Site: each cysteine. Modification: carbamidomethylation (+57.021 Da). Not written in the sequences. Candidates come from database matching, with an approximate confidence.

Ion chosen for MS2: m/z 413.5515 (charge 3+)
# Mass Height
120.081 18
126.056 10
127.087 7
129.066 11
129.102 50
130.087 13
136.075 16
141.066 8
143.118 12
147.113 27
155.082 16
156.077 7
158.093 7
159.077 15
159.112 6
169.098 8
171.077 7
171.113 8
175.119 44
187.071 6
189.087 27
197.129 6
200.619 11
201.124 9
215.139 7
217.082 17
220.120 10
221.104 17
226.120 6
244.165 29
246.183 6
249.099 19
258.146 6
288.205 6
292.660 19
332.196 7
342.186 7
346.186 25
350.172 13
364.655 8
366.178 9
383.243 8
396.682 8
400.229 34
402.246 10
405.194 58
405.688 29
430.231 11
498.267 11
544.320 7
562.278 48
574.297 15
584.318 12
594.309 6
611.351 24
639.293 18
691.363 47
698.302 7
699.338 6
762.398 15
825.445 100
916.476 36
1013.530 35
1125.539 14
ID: GAPPGPAPGHPQR - very high
Modifications: none
Elemental formula: C54H83N19O15
Calculated monoisotopic mass: 1237.6316 Da
Precursor error: +0.9 ppm
Bonds covered: 9 of 12
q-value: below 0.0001
Species: Homo sapiens
Order not fixed by the main ion series: G1-A2, G9-H10, P11-Q12
Ions assigned:
129.07: b2
158.09: y1-NH3
175.12: y1
200.62: y3++
226.12: b3
346.19: y6++
400.23: y3
430.23: y8++
594.31: y5
691.36: y6
762.40: y7
916.48: y9
1013.53: y10

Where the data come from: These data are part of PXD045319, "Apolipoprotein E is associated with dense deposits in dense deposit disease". The sample under study is from Homo sapiens. FFPE kidney sections; glomeruli laser-microdissected, heat-extracted in Tris/zwittergent, reduced (TCEP), alkylated, trypsin/LysC digested; nanoLC C18 80-min gradient, DDA on Orbitrap Exploris 480 or Q Exactive HF. Recorded for this sample: material: laser-microdissected glomeruli (FFPE kidney biopsy). The sample was digested using trypsin.